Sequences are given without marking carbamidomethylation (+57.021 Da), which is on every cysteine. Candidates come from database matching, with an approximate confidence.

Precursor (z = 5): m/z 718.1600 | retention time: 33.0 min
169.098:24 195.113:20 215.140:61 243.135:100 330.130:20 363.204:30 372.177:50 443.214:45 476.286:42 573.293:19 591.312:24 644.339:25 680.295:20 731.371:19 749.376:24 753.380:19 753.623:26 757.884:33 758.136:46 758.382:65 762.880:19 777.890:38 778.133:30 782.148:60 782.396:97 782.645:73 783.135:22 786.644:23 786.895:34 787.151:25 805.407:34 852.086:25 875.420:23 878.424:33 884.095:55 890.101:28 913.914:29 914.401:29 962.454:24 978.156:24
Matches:
* LEEAPPPALPPPPRPVADKDTSN[Deamidated]ESSSGSATQNTK: 50%
* LEEAPPPALPPPPRPVADKDTSNESSSGSATQNTK via the M+1 peak: 10%
Measured neutral mass: 3585.764 Da
Ion assignments (top candidate):
- a2, 215.140
- b2, 243.135
- internal EEA, 330.130
- internal APPP, 363.204
- b3, 372.177
- b4, 443.214
- internal PPPAL, 476.286
- y5, 591.312
- y6-H2O, 644.339
- y7-H2O, 731.371
- y7, 749.376
- b8, 805.407
- y9-H2O, 875.420
- y10-H2O, 962.454

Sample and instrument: organism=Homo sapiens. Proteins were cut into peptides with trypsin. Fragmentation was done with HCD.